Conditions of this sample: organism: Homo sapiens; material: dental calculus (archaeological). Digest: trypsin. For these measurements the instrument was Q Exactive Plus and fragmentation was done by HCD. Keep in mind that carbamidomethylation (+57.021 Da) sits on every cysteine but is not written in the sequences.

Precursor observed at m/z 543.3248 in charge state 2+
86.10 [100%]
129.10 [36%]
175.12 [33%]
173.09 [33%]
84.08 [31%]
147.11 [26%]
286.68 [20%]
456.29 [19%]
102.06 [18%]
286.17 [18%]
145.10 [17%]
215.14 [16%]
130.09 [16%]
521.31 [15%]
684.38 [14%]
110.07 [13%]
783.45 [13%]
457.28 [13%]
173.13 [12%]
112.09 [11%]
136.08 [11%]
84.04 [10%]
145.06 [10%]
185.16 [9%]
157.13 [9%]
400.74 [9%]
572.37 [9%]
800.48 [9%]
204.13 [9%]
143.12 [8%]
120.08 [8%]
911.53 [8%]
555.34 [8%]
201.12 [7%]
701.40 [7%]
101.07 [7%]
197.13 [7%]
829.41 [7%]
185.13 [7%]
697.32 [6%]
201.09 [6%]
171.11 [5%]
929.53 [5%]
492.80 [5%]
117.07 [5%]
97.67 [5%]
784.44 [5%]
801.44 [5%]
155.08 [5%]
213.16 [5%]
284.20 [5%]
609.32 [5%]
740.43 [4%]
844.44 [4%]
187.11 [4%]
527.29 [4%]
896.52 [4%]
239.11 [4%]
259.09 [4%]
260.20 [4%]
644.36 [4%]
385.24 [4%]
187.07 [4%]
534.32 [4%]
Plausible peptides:
1) TAIVEGLARR	99%
Elemental formula: C46H84N16O14
Theoretical neutral mass: 1084.6353 Da
Matched intensity: 56%
Backbone bonds with an ion: 6 of 9
Identified fragments: 86.10 is imm L/I; 175.12 is y1; 173.09 is b2; 286.68 is y5++; 102.06 is imm E; 286.17 is b3; 145.10 is a2; 684.38 is y6-NH3; 783.45 is y7-NH3; 457.28 is y8++; 112.09 is imm R-NH3; 84.04 is imm E-H2O; 185.16 is internal-IV-CO; 157.13 is internal-AI-CO; 400.74 is y7++; 572.37 is y5; 800.48 is y7; 143.12 is internal-GL-CO; 911.53 is b9; 555.34 is y5-NH3; 701.40 is y6; 185.13 is internal-AI; 171.11 is internal-GL; 492.80 is y9++; 155.08 is b2-H2O; 213.16 is internal-IV; 284.20 is internal-AIV; 896.52 is y8-NH3; 385.24 is b4; 187.07 is internal-EG; 534.32 is precursor-H2O++